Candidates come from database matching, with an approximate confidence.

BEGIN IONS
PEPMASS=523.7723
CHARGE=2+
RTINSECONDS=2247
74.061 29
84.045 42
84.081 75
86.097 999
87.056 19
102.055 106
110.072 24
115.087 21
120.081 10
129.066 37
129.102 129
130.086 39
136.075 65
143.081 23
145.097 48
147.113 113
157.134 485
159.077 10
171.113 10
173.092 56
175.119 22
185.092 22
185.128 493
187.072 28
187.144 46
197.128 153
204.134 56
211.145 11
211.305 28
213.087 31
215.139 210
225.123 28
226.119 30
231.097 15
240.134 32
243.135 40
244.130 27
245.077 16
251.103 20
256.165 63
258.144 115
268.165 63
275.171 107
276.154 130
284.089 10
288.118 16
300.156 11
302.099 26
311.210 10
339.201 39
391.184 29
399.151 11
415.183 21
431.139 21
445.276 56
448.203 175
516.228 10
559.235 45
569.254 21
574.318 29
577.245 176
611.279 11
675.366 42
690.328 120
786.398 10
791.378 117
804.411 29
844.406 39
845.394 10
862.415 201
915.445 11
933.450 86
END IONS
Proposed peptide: LAATLEGDEK
Reliability: high
Alternative assignments: nothing close
Mods: none
Molecular formula: C44H75N11O18
Calculated monoisotopic mass: 1045.5292 Da
Precursor error: +0.9 ppm
Cleavages seen: 9 of 9
Measured neutral mass: 1045.530 Da
Residues the ladder does not order: none
Labelled peaks:
74.06  Imm-T
84.05  Imm-E-H2O
84.08  Imm-K-NH3
86.10  Imm-L/I
102.06  Imm-E
115.09  internal AA-CO
129.10  y1-H2O
130.09  y1-NH3
143.08  internal AA
145.10  internal AT-CO
147.11  y1
157.13  a2
159.08  internal EG-CO
173.09  internal AT
185.13  b2
187.07  internal EG
187.14  internal TL-CO
197.13  internal TL-H2O
215.14  internal TL
225.12  internal LE-H2O
226.12  internal AAT-H2O
243.14  internal LE
244.13  internal AAT
245.08  internal DE
256.17  b3
258.14  y2-H2O
276.15  y2
284.09  internal EGD-H2O
300.16  internal LEG
302.10  internal EGD
339.20  b4-H2O
391.18  y3
415.18  internal LEGD
431.14  internal EGDE
448.20  y4
559.24  y5-H2O
577.25  y5
690.33  y6
791.38  y7
844.41  y8-H2O
845.39  y8-NH3
862.42  y8
915.45  y9-H2O
933.45  y9

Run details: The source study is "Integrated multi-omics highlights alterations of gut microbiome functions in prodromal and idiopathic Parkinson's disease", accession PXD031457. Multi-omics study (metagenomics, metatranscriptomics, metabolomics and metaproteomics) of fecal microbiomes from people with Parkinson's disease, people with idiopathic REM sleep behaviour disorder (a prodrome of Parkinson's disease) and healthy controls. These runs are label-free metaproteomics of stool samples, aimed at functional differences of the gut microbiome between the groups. Sample conditions: organism: human gut metagenome; material: feces. The digest was prepared with trypsin. What were the spectra measured on? Q Exactive HF.